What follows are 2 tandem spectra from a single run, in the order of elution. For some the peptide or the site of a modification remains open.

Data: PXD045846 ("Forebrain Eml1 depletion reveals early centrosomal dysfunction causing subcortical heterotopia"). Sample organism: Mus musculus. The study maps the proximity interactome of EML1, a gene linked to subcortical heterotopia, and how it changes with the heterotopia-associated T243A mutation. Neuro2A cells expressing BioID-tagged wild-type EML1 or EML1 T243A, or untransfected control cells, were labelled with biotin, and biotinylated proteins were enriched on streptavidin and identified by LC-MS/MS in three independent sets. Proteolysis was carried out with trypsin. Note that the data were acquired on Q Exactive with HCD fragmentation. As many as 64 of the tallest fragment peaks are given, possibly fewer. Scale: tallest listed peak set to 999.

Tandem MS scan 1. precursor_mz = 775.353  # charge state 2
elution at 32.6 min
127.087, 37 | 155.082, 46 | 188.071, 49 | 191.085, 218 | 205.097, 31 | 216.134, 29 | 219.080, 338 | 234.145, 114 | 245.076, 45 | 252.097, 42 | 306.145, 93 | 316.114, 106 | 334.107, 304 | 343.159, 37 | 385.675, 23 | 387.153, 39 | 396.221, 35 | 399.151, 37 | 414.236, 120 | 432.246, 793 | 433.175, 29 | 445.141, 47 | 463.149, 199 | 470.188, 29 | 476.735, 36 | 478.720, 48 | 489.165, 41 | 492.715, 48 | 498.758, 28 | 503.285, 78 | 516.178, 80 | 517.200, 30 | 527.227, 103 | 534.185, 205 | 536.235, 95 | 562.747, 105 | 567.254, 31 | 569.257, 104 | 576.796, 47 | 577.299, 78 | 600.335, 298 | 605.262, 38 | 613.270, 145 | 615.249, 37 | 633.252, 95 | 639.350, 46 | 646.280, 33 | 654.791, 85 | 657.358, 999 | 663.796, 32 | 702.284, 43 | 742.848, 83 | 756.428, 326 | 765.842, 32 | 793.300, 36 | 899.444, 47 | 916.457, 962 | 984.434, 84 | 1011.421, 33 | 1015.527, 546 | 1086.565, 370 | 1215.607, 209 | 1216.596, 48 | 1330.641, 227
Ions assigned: none made
Top candidate: no confident match

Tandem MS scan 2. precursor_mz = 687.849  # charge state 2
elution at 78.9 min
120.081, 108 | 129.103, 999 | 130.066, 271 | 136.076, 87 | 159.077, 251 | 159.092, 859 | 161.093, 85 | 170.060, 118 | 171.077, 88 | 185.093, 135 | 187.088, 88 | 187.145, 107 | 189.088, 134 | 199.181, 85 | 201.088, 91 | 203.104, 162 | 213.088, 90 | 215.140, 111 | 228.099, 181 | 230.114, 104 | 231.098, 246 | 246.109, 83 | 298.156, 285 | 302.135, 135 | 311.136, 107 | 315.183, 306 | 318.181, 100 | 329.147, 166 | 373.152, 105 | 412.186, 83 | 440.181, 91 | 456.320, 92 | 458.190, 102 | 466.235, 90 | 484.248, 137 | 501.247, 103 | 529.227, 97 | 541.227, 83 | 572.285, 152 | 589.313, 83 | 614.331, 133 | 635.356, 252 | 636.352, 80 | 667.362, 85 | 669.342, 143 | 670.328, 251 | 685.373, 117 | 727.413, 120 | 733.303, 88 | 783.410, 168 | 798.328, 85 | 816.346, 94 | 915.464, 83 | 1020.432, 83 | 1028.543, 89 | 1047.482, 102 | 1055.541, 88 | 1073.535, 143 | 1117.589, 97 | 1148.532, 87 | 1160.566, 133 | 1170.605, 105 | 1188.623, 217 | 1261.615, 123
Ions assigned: none made
Top candidate: none found